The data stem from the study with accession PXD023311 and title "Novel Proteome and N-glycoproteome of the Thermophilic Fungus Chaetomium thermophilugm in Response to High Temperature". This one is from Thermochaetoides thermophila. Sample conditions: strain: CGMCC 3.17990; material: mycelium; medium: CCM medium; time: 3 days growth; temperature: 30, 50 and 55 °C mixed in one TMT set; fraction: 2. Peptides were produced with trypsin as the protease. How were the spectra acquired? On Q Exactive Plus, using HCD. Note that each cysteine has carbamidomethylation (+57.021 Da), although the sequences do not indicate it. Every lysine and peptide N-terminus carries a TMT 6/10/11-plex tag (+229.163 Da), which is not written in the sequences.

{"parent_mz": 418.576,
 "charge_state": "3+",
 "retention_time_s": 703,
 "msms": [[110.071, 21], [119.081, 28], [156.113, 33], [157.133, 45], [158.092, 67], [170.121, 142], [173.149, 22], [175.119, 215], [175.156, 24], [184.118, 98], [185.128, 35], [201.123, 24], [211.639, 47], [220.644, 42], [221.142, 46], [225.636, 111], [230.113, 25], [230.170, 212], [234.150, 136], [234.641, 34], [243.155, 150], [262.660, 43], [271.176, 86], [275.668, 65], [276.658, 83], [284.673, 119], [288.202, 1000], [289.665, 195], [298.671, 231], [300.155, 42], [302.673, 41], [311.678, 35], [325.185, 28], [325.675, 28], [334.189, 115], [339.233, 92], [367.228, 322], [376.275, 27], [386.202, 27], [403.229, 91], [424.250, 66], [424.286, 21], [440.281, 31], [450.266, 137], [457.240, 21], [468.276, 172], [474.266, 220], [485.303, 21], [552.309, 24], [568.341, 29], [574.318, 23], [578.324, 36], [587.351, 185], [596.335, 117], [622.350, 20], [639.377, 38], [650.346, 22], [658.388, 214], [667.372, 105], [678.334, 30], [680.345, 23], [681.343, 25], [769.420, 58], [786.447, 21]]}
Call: HTQALADLR - very strong, 99%
Monoisotopic mass: 1252.7091 Da | Explained intensity: 77% | Bond coverage: 8 of 8 | Organism: Chaetomium thermophilum | Measured neutral mass: 1252.706 Da | Order not fixed by the main ion series: none
Fragment ions: y1 175.119 | y2 288.202 | y3 403.229 | y4 474.266 | y5 587.351 | y6 658.388 | y7 786.447 | b1 367.228 | b1^2 184.118 | b2 468.276 | b2^2 234.641 | b3 596.335 | b3^2 298.671 | b4 667.372 | b4^2 334.189 | y1-NH3 158.092 | y2-NH3 271.176 | y3-NH3 386.202 | y4-NH3 457.240 | y7-NH3 769.420 | b2-H2O 450.266 | b2-H2O^2 225.636 | b3-H2O 578.324 | b3-H2O^2 289.665 | b4-NH3 650.346 | b4-H2O^2 325.185 | b4-NH3^2 325.675 | a1 339.233 | a2 440.281 | a3 568.341 | a4 639.377 | internal-AL-CO 157.133 | internal-AL 185.128 | internal-TQ 230.113 | internal-LAD 300.155 | immonium H 110.071 | tag ion 230.170